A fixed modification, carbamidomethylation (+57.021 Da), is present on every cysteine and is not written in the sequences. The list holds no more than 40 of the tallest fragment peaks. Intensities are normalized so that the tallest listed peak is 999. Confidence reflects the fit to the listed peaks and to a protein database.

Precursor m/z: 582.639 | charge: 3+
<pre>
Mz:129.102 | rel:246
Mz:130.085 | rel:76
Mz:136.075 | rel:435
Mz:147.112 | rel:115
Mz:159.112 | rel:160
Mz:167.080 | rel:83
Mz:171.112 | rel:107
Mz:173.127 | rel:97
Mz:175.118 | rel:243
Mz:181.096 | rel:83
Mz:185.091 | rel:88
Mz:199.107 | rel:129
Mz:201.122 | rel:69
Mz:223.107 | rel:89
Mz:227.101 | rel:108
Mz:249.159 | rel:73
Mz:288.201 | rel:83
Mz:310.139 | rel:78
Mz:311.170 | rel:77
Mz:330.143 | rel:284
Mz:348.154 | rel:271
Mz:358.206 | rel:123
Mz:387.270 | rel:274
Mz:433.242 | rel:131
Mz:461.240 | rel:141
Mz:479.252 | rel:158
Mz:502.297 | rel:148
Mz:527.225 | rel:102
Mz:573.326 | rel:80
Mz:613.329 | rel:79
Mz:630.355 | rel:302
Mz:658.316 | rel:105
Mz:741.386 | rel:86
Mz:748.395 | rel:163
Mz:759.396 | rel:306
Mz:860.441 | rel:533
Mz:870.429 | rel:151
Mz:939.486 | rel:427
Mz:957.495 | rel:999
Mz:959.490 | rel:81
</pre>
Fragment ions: 136.075 -> imm(Y); 167.080 -> int PS-H2O; 171.112 -> int PT-CO; 173.127 -> a2; 175.118 -> y1; 181.096 -> int PT-H2O; 185.091 -> int PS; 199.107 -> int PT; 201.122 -> b2; 288.201 -> y2; 311.170 -> b3-H2O; 330.143 -> int PSY-H2O; 348.154 -> int PSY; 387.270 -> y3; 461.240 -> int PSYI; 479.252 -> y8 2+; 502.297 -> y4; 613.329 -> y5-NH3; 630.355 -> y5; 658.316 -> b6-H2O; 741.386 -> y6-H2O; 759.396 -> y6; 860.441 -> y7; 939.486 -> y8-H2O; 957.495 -> y8
Sequences that fit:
1. ISQPSYIPTEQDVLR 99%
Mods: none; Chemical formula: C77H124N20O26; Share of listed intensity explained: 76%; Protein: Guanine nucleotide-binding protein G(i) subunit alpha (MEDL_25129, A0A8S3RSG3); Residues: 162-176; Species: Mytilus edulis; Precursor neutral mass: 1744.895 Da

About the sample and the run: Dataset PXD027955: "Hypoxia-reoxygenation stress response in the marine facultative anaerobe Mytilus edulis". Source organism: Mytilus edulis. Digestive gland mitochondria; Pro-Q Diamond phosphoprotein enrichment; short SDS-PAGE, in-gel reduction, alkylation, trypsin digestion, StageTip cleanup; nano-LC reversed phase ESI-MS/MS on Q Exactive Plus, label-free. Sample conditions: material: digestive gland mitochondria; extract: phosphoprotein enrichment; treatment: hypoxia-reoxygenation (10 min anoxia, 15 min reoxygenation). Digest: trypsin.